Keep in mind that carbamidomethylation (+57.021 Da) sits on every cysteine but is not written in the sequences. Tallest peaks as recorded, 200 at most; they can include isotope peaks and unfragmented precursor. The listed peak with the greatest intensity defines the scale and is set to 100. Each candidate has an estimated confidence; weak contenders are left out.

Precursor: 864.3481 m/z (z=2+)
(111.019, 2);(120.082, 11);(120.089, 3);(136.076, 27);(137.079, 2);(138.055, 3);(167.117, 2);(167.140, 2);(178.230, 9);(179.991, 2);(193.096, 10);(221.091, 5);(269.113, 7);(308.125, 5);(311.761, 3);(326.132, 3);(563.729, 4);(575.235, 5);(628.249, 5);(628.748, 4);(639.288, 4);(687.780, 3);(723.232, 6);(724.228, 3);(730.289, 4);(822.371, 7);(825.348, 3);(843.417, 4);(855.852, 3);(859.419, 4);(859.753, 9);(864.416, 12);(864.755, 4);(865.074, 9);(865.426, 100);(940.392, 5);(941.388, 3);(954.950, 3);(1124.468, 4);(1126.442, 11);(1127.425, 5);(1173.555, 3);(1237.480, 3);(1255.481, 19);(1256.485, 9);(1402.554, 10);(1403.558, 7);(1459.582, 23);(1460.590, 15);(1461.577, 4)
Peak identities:
120.08 imm(F)
136.08 imm(Y)
137.08 imm(Y) isotope
193.10 a2
221.09 b2
269.11 y2
308.13 a3
326.13 y3
563.73 b10++
628.25 b11++
628.75 b11++ isotope
639.29 b5
687.78 y12-H2O++
730.29 b13++
825.35 b7
940.39 b8
941.39 b8 isotope
1126.44 b10
1237.48 b11-H2O
1255.48 b11
1256.49 b11 isotope
1402.55 b12
1403.56 b12 isotope
1459.58 b13
1460.59 b13 isotope
Likeliest peptide: YGDFRADDADEFGYS - 99%
Formula: C76H98N18O29
Mass error: +4.0 ppm
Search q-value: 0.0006

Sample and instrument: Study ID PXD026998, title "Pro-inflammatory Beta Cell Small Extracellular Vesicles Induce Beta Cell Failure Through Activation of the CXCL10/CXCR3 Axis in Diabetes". The material is from Mus musculus. Sample details: strain: MIN6; material: small extracellular vesicles from beta cells; treatment: pro-inflammatory cytokines. Digestion of the proteins employed trypsin. MS instrument: Orbitrap Fusion Lumos | fragmentation: HCD.